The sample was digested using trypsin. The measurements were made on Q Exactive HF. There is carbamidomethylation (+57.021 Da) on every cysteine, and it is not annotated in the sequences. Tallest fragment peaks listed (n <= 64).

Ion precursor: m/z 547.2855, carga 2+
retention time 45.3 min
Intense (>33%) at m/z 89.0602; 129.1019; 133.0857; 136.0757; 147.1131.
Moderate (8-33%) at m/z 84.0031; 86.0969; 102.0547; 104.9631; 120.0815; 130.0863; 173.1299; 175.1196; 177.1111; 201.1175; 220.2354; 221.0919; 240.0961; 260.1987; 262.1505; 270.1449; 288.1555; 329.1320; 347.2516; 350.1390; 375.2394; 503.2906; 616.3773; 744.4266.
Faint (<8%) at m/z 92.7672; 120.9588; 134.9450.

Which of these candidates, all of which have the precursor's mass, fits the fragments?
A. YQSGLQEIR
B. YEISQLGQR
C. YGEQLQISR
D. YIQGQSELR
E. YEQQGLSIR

The answer is C, YGEQLQISR.

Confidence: 99%
Assignments: 86.0969 Imm-L/I, 102.0547 Imm-E, 136.0757 Imm-Y, 175.1196 y1, 221.0919 b2, 262.1505 y2, 350.1390 b3, 375.2394 y3, 503.2906 y4, 616.3773 y5, 744.4266 y6